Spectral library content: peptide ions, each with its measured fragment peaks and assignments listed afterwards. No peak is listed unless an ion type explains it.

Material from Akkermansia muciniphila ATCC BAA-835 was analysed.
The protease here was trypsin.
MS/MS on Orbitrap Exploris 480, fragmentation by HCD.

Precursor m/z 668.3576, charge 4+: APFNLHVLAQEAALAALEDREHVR
120.081=14.6 immonium F
141.102=21.5 a2
169.096=15.3 b2
175.118=25.9 y1
256.177=23.8 y2-H2O
411.239=16.9 y3
446.756=29.2 b8^2+
482.275=16.7 b9^2+
546.300=20.9 b10^2+
562.791=27.8 y9^2+
598.310=78.4 y10^2+
610.824=33.6 b11^2+
646.346=26.3 b12^2+
654.854=58.9 y11^2+
680.354=23.4 b6
690.374=100.0 y12^2+
725.892=89.6 y13^2+
779.418=16.8 b7
790.413=77.2 y14^2+
834.781=21.1 y22^3+
835.114=39.7 y22^3+ 13C
854.442=55.5 y15^2+
889.964=46.0 y16^2+
892.498=21.0 b8
946.503=39.0 y17^2+
963.548=16.2 b9
996.049=14.5 y18^2+
Estimated confidence: almost certain, 99%

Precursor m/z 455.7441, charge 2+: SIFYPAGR
120.081=24.9 immonium F
136.076=12.3 immonium Y
169.097=4.9 internal PA
173.128=77.9 a2
175.119=10.0 y1
200.618=9.1 y4^2+
201.123=25.6 b2
283.144=15.1 internal FY-CO
311.139=3.7 internal FY
348.192=7.3 b3
382.221=2.7 y4-H2O
383.203=10.0 y4-NH3
400.230=68.4 y4
563.293=34.0 y5
710.361=100.0 y6
Estimated confidence: almost certain, 99%

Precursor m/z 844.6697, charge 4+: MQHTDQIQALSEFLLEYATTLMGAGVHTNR
101.072=31.4 immonium Q
110.071=22.7 immonium H
120.080=50.6 immonium F
136.076=22.4 immonium Y
175.120=17.9 y1
364.150=17.2 internal SEF
390.211=26.1 y3
477.234=15.4 internal LSEF
491.723=27.9 b8^2+
518.729=19.8 b9-NH3^2+
626.334=21.2 y5
664.844=20.8 y13^2+
683.355=42.6 y6
741.293=21.0 b6
810.890=16.6 y15^2+
811.411=100.0 y8
854.392=37.0 b7
867.445=41.2 y16^2+
923.972=19.1 y17^2+
924.482=32.6 y17^2+ 13C
942.445=59.3 y9
982.437=20.7 b8
997.531=35.8 y18^2+
1053.489=42.6 b9
1055.552=33.8 y10
1105.568=23.2 y20^2+
1156.582=24.5 y11
1257.629=34.4 y12
1328.682=25.7 y13
Estimated confidence: almost certain, 99%